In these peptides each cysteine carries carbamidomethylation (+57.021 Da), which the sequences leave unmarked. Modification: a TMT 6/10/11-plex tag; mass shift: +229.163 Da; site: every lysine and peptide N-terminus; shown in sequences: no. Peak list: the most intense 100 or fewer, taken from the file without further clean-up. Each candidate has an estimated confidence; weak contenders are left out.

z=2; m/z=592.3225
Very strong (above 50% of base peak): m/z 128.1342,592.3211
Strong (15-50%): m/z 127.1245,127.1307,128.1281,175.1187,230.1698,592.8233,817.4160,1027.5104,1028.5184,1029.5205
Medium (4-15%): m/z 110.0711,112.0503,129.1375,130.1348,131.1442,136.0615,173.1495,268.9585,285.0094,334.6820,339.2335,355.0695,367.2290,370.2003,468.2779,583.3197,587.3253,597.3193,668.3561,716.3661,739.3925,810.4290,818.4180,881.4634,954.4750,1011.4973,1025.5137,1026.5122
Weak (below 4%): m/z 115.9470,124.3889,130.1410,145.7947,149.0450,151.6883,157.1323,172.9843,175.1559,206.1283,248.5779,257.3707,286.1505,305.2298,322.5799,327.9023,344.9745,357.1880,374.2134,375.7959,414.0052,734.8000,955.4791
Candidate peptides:
#1 HTEAAAAQR (99%)
Modified residues: only the fixed ones
Chemical formula: C46[13C]4H83N16[15N]O16
Calculated mass: 1182.6308 Da
Intensity explained: 69%
Bond coverage: 8 of 8
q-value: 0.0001
Protein's organism: Mus musculus
Precursor neutral mass: 1182.630 Da
Peak assignments:
* 110.0711 = imm. H
* 127.1245 = tag reporter
* 127.1307 = tag reporter
* 128.1281 = tag reporter
* 128.1342 = tag reporter
* 129.1375 = tag reporter
* 130.1348 = tag reporter
* 130.1410 = tag reporter
* 131.1442 = tag reporter
* 175.1187 = y1
* 230.1698 = whole tag
* 286.1505 = y2-NH3
* 334.6820 = b4++
* 339.2335 = a1
* 357.1880 = y3-NH3
* 367.2290 = b1
* 370.2003 = b5++
* 374.2134 = y3
* 468.2779 = b2
* 583.3197 = precursor-H2O++
* 587.3253 = y6
* 592.3211 = precursor++
* 592.8233 = precursor++ 13C
* 597.3193 = b3
* 668.3561 = b4
* 716.3661 = y7
* 739.3925 = b5
* 810.4290 = b6
* 817.4160 = y8
* 818.4180 = y8 13C
* 881.4634 = b7

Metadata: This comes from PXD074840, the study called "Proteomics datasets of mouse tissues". The sample under study is from Mus musculus. Digestion protease: trypsin. MS/MS on Orbitrap Exploris 240, fragmentation by HCD.